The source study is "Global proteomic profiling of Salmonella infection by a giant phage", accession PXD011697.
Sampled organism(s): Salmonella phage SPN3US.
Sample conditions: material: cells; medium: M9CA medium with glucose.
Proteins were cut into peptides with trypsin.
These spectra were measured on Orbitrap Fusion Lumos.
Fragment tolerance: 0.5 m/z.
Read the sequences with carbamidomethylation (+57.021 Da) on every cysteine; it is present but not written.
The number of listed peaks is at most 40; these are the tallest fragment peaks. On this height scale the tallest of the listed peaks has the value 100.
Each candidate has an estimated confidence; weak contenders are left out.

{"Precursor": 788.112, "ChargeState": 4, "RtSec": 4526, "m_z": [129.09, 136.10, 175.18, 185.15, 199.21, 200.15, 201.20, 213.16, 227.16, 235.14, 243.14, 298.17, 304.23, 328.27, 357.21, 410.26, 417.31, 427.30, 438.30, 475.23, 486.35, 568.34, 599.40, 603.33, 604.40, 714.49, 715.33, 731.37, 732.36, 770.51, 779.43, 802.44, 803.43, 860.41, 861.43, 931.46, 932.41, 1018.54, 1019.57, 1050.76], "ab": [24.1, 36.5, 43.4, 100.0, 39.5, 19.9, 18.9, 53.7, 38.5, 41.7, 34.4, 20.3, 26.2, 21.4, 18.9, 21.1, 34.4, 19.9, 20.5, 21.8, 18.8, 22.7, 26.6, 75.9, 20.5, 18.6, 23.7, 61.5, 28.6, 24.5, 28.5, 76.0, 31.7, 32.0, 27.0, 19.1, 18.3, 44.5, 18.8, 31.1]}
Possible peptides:
#1 VLAGNLFGEEDHPQYEQGM[Oxidation]SEAQWIER: 0.90
PTMs: oxidation on M19; Theoretical neutral mass: 3148.4196 Da; Matched intensity: 58%; Backbone bonds with an ion: 11 of 26; From protein: Putative virion structural protein 23 (SPN3US_0245, G5DEY8); Organism: Salmonella phage; Neutral mass: 3148.419 Da; Residues whose order the peaks leave open: V1-L2, A3-L6, G8-M19
Explained peaks: {"a2": 185.15, "y6": 802.44, "y4": 603.33, "y5": 731.37, "b2": 213.16, "y8": 1018.54, "y1": 175.18, "imm. Y": 136.10, "y3": 417.31, "y6 iso1": 803.43, "y5 iso1": 732.36, "y2": 304.23, "b7": 715.33, "b6": 568.34, "y4 iso1": 604.40, "b5-NH3": 438.30, "a5": 427.30, "y7": 931.46, "y8 iso1": 1019.57}